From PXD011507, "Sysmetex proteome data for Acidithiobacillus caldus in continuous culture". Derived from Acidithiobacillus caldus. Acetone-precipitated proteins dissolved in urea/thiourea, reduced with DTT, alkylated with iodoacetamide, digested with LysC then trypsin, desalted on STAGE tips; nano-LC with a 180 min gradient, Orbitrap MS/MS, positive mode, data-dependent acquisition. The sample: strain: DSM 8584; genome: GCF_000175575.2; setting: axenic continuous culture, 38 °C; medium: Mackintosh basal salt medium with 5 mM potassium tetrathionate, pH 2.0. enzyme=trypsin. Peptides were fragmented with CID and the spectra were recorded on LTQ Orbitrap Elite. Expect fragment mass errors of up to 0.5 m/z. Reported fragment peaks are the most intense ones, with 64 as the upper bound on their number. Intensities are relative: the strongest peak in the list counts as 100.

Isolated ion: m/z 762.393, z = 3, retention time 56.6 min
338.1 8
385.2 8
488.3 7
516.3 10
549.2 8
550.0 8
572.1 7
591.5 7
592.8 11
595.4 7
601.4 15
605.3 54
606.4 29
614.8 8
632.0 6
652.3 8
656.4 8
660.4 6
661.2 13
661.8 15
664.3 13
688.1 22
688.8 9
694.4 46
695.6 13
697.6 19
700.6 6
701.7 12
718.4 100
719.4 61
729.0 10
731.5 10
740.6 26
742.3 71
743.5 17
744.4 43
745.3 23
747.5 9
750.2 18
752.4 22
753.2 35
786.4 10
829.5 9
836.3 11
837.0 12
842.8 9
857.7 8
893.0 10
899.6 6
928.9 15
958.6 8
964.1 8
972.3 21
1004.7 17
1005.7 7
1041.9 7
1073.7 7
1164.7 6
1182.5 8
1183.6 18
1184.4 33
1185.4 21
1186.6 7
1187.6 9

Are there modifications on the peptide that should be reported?
No modifications to list.

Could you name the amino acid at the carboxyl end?
Arginine (R).

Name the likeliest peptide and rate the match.
#1 AGKKEDLDQLNDEDILELAR	0.99

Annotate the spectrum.
742.3: b7, 743.5: b7 M+1, 601.4: y5, 664.3: b12++, 786.4: b14++, 729.0: b13++, 1187.6: y10, 842.8: b15++, 829.5: y7, 964.1: b17++, 550.0: b10++, 857.7: b8, 385.2: b4, 958.6: y8, 1073.7: y9, 488.3: y4, 899.6: b16++

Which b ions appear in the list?
b4, b7, b8, b10, b12, b13, b14, b15, b16 and b17.

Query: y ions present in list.
y4, y5, y7, y8, y9 and y10.